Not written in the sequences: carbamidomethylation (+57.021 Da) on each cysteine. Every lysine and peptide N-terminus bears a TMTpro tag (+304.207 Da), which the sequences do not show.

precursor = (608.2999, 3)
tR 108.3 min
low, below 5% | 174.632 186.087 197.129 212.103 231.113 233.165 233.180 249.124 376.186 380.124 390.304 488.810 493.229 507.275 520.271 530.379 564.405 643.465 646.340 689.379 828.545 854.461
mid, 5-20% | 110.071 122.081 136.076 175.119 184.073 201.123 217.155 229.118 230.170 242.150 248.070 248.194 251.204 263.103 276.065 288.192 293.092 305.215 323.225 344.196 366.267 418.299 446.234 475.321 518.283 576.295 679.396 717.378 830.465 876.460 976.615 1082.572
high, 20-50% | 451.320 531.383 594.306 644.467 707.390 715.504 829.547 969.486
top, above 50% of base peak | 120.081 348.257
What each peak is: {"y2": 293.09, "y3": 380.12, "b2": 507.28, "b3": 594.31, "b4": 707.39, "b5": 854.46, "b6": 969.49, "b7": 1082.57, "y2-NH3": 276.07, "b3-H2O": 576.30, "b4-H2O": 689.38, "a4": 679.40, "internal-LFD": 376.19, "imm. F": 120.08, "whole tag": 305.22}
Candidate: DSSLFDIFTLSCN [99%]
Mods: only the fixed ones; Elemental formula: C74[13C]7H124N16[15N]2O27S; Share of listed intensity explained: 37%; Bond coverage: 8 of 12; Source protein: Exportin 7 (Xpo7, F1LQM9); Taxon: Rattus norvegicus; Precursor neutral mass: 1821.878 Da; Specificity: one end was not made by the enzyme

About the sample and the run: organism=Rattus norvegicus. Digestion protease: trypsin. Acquired on Q Exactive HF.